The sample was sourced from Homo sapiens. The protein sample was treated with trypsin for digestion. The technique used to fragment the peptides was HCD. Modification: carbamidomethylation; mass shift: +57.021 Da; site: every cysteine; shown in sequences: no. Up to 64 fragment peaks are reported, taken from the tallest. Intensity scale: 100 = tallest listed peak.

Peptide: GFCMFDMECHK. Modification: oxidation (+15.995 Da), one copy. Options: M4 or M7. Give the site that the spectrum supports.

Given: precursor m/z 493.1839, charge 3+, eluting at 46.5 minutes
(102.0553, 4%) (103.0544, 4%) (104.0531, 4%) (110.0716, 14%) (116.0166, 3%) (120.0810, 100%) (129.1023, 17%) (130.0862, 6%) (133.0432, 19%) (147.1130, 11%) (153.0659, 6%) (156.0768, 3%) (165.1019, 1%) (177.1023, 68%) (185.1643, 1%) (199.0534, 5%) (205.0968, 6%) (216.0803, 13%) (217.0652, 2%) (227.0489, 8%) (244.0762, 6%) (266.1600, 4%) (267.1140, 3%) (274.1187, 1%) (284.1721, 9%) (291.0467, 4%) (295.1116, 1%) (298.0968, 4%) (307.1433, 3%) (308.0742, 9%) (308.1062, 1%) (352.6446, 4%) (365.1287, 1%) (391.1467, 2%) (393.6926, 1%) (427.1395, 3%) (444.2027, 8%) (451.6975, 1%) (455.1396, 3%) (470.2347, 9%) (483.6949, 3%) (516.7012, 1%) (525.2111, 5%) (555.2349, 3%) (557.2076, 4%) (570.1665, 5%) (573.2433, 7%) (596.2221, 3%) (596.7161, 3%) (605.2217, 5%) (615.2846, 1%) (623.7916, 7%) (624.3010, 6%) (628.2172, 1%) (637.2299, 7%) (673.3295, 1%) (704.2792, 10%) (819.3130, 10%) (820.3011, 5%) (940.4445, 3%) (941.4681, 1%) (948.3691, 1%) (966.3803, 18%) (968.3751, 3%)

M4 is the site: GFCM(ox)FDMECHK. A modification at M4 accounts for y5 at 704.2792, y6 at 819.3130 and y7 at 966.3803, whereas one at M7 does not.

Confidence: 99%
Peak labels: 147.1130 y1 | 284.1721 y2 | 444.2027 y3 | 573.2433 y4 | 704.2792 y5 | 352.6446 y5 2+ | 819.3130 y6 | 966.3803 y7 | 483.6949 y7 2+ | 557.2076 y8 2+ | 637.2299 y9 2+ | 205.0968 b2 | 365.1287 b3 | 129.1023 y1-H2O | 130.0862 y1-NH3 | 266.1600 y2-H2O | 555.2349 y4-H2O | 948.3691 y7-H2O | 525.2111 y8-CH4SO 2+ | 628.2172 y9-H2O 2+ | 177.1023 a2 | 267.1140 M(ox)F-CO internal | 295.1116 M(ox)F internal | 298.0968 CH internal | 308.0742 CM(ox) internal | 308.1062 FC internal | 427.1395 ECH internal | 455.1396 FCM(ox) internal | 570.1665 CM(ox)FD internal | 102.0553 E immonium | 104.0531 M immonium | 110.0716 H immonium | 120.0810 F immonium | 133.0432 C(cam) immonium